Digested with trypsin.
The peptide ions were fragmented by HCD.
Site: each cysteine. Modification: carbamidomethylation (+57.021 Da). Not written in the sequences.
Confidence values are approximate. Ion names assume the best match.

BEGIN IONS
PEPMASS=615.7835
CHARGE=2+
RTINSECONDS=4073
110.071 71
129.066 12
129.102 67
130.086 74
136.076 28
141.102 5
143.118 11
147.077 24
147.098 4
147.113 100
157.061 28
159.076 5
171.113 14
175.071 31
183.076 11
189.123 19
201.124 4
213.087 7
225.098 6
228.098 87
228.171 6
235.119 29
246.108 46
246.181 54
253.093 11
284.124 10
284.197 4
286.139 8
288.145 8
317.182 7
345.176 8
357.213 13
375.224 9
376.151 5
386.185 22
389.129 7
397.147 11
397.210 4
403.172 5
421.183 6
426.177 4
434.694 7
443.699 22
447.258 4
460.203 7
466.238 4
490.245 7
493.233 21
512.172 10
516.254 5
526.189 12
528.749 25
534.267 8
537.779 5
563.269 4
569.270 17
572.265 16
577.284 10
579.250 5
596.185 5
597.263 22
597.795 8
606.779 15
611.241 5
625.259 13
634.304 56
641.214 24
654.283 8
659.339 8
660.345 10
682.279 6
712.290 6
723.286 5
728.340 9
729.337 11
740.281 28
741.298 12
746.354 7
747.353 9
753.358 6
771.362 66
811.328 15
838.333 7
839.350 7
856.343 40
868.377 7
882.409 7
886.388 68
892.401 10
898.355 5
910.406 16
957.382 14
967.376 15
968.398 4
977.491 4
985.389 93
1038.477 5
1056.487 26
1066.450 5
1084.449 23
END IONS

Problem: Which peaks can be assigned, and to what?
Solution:
ion	m/z
y1	147.113
b10	985.389
b3-H2O	228.098
y1-NH3	130.086
imm. H	110.071
y8	886.388
y1-H2O	129.102
y7	771.362
y6	634.304
y2	246.181
b3	246.108
b9	856.343
b2	175.071
b2-H2O	157.061
y10	1056.487
y10++	528.749
a2	147.077
b11	1084.449
y8++	443.699
y7++	386.185
b6	597.263
y9++	493.233
a6	569.270
y11++	572.265
b10-H2O	967.376
precursor-H2O++	606.779
int(AV)	171.113
y3-H2O	357.213
int(AV-CO)	143.118
int(DHGS)	397.147
int(DH)	253.093
y5	577.284
y3	375.224
int(AVD)	286.139
b7	654.283
b4	345.176
a4	317.182
b5	460.203
int(GSDE)	389.129
y8-H2O++	434.694
b9-H2O	838.333
y4	490.245
y8-H2O	868.377
y2-H2O	228.171
int(DH-CO)	225.098
y7-H2O	753.358
y10-H2O	1038.477
b11-H2O	1066.450
b6-H2O	579.250
int(SA)	159.076

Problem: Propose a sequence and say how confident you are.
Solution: SSAVDHGSDEVK
Conf.: confident

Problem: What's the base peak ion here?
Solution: The signal at m/z 147.113 is annotated y1: the last residue (K), charge 1+.